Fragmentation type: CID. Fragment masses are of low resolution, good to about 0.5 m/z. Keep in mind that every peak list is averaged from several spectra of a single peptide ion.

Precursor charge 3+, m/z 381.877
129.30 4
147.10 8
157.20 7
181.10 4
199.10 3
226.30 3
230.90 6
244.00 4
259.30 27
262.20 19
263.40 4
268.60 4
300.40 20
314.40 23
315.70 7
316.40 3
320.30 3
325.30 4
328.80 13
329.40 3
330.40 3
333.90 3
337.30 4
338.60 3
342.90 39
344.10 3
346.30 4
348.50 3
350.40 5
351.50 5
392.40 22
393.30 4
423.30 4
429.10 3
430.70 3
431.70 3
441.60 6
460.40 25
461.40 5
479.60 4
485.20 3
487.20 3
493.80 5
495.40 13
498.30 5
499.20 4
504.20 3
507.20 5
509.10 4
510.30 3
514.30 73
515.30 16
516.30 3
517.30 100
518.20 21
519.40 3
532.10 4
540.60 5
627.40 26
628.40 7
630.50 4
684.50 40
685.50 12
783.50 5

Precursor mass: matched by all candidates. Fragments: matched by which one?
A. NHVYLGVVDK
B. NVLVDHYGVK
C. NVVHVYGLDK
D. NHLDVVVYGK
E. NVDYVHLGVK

Pick A, NHVYLGVVDK. Per candidate, the matched b and y ions number 19 for A, 3 for B, 5 for C, 3 for D and 4 for E.

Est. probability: 99%
Ions assigned:
147.10,y1
259.30,y5++
262.20,y2
314.40,b5++
342.90,b6++
392.40,b7++
460.40,y4
461.40,y4 isotope
514.30,b4
517.30,y5
518.20,y5 isotope
627.40,b5
628.40,b5 isotope
630.50,y6
684.50,b6
685.50,b6 isotope
783.50,b7